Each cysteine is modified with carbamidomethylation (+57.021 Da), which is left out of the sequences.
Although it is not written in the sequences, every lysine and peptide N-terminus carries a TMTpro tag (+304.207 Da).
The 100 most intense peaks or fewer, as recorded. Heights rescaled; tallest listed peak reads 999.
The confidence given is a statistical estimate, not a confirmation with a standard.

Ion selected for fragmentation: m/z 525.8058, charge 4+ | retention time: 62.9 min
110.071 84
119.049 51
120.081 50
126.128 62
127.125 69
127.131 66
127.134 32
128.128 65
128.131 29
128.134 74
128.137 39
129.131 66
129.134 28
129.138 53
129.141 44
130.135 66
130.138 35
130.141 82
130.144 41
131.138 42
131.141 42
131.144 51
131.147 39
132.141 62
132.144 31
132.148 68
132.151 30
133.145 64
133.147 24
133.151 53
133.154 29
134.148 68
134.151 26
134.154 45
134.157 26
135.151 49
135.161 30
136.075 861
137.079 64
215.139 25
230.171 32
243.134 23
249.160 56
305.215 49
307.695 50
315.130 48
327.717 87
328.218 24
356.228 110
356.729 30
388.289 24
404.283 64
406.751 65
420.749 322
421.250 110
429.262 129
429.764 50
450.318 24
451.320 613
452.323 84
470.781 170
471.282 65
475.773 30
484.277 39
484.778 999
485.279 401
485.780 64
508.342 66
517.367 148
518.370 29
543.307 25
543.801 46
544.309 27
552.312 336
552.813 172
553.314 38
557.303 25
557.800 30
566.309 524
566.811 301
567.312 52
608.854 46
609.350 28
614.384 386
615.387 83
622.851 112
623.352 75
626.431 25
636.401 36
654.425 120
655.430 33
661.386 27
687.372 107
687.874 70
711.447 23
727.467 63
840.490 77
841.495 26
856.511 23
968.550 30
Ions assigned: y1 (451.320), y2 (614.384), y2²⁺ (307.695), y3 (727.467), y4 (856.511), b1 (404.283), b2 (517.367), b3 (654.425), b3²⁺ (327.717), b4 (711.447), b4²⁺ (356.228), b5 (840.490), b5²⁺ (420.749), b6 (968.550), b6²⁺ (484.778), b7²⁺ (566.309), b8²⁺ (622.851), b9²⁺ (687.372), b6-H2O²⁺ (475.773), b7-H2O²⁺ (557.303), b7-NH3²⁺ (557.800), a3 (626.431), internal LE-CO (215.139), internal LE (243.134), internal GEQ (315.130), imm H (110.071), imm Y (136.075), tag ion (305.215), reporter ion (126.128), reporter ion (127.125), reporter ion (127.131), reporter ion (127.134), reporter ion (128.128), reporter ion (128.131), reporter ion (128.134), reporter ion (128.137), reporter ion (129.131), reporter ion (129.134), reporter ion (129.138), reporter ion (129.141), reporter ion (130.135), reporter ion (130.138), reporter ion (130.141), reporter ion (130.144), reporter ion (131.138), reporter ion (131.141), reporter ion (131.144), reporter ion (131.147), reporter ion (132.141), reporter ion (132.144), reporter ion (132.148), reporter ion (132.151), reporter ion (133.145), reporter ion (133.147), reporter ion (133.151), reporter ion (133.154), reporter ion (134.148), reporter ion (134.151), reporter ion (134.154), reporter ion (134.157), reporter ion (135.151), reporter ion (135.161), imm Y M+1 (137.079), b3²⁺ M+1 (328.218), b4²⁺ M+1 (356.729), b5²⁺ M+1 (421.250), y1 M+1 (452.323), b6²⁺ M+1 (485.279), b6²⁺ M+2 (485.780), b2 M+1 (518.370), b7²⁺ M+1 (566.811), b7²⁺ M+2 (567.312), y2 M+1 (615.387), b8²⁺ M+1 (623.352), b3 M+1 (655.430), b9²⁺ M+1 (687.874), b5 M+1 (841.495)
Putative peptide: VLHGEQYLELYK - 99%
Molecular formula: C86[13C]14H156N18[15N]4O26; Calculated mass: 2099.1912 Da; Mass error: +1.4 ppm; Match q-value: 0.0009; Protein match: Peroxisomal multifunctional enzyme type 2 (HSD17B4, P51659); Organism: Homo sapiens

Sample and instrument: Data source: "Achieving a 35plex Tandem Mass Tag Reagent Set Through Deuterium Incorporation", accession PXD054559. The sample was sourced from Homo sapiens. Conditions of this sample: material: cells. Digestion: trypsin. Fragmentation by HCD.